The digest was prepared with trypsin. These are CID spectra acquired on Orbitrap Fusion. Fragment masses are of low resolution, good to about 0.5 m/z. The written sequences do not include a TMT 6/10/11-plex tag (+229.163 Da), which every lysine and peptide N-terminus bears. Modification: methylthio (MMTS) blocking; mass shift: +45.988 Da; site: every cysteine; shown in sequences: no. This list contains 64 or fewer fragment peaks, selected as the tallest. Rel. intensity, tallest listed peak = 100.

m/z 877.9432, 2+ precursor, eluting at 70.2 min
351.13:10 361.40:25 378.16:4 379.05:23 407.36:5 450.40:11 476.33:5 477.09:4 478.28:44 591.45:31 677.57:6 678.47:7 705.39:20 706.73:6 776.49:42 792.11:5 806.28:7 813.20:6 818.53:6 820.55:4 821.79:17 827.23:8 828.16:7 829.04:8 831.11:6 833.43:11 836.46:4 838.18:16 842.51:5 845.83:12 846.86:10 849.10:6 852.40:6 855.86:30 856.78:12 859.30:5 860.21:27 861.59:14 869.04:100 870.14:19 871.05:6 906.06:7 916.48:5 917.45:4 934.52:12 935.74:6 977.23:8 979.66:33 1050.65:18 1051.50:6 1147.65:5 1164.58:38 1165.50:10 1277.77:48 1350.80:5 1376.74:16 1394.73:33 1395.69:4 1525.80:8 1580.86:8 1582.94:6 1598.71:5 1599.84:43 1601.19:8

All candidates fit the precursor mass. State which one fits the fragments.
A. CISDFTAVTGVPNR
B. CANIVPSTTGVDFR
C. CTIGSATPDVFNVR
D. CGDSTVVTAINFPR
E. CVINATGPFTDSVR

Selected: E, CVINATGPFTDSVR. Number of matched b and y ions: 5 for A, 7 for B, 4 for C, 6 for D and 16 for E.

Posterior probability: 99%
Peak assignments: 869.04 p-H2O++; 1277.77 y(12); 478.28 b(2); 776.49 b(5); 1164.58 y(11); 1394.73 b(11); 979.66 y(9); 591.45 b(3); 361.40 y(3); 379.05 b(1); 705.39 b(4); 1050.65 y(10); 1376.74 y(13); 934.52 b(7); 450.40 a(2); 1165.50 y(11) M+1; 351.13 a(1); 1580.86 b(13); 677.57 a(4); 1051.50 y(10) M+1; 1147.65 y(11)-NH3; 916.48 b(7)-H2O; 476.33 y(4); 1395.69 b(11) M+1